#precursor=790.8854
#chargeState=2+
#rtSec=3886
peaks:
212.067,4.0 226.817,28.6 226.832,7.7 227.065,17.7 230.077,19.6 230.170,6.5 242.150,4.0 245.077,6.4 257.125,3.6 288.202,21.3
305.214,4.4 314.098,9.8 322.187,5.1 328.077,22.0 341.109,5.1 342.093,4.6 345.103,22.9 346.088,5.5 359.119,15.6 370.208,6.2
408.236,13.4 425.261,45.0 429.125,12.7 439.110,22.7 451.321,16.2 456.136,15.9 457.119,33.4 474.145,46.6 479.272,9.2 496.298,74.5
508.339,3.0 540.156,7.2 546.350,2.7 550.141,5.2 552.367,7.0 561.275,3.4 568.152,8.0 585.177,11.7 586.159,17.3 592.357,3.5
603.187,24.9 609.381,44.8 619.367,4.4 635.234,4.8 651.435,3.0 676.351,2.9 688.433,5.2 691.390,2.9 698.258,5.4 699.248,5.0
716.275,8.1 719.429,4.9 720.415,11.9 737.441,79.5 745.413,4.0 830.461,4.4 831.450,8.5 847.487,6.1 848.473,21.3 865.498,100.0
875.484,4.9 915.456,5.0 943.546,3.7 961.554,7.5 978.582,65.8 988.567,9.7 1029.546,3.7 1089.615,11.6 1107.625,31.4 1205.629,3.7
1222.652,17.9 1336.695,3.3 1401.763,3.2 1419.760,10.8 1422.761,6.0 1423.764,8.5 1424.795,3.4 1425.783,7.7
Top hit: (+42.01)-SDNDELQQIAHLR
ID confidence: 0.99
Mods: acetylation on the N-terminus
Theoretical neutral mass: 1579.7590 Da
Neutral mass: 1579.756 Da
Residues the ladder does not order: S1-D2, L12-R13
Peak labels:
y7 865.498
y6 737.441
y4 496.298
y8 978.582
b4 474.145
y3 425.261
y5 609.381
b4-NH3 457.119
y9 1107.625
b5 603.187
DND internal 345.103
y2 288.202
y7-NH3 848.473
DN internal 230.077
y10 1222.652
b2-H2O 227.065
b5-NH3 586.159
b4-H2O 456.136
b3 359.119
y3-NH3 408.236
y6-NH3 720.415
b5-H2O 585.177
y9-H2O 1089.615
y4-NH3 479.272
b6 716.275
y8-NH3 961.554
b2 245.077
LQQ internal 370.208
b6-H2O 698.258
IAH internal 322.187
b3-H2O 341.109
b6-NH3 699.248
b3-NH3 342.093
LQ internal 242.150
y10-NH3 1205.629
QQ internal 257.125
y5-NH3 592.357
y11 1336.695

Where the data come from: Protease used: trypsin. Instrument used: Orbitrap Fusion Lumos.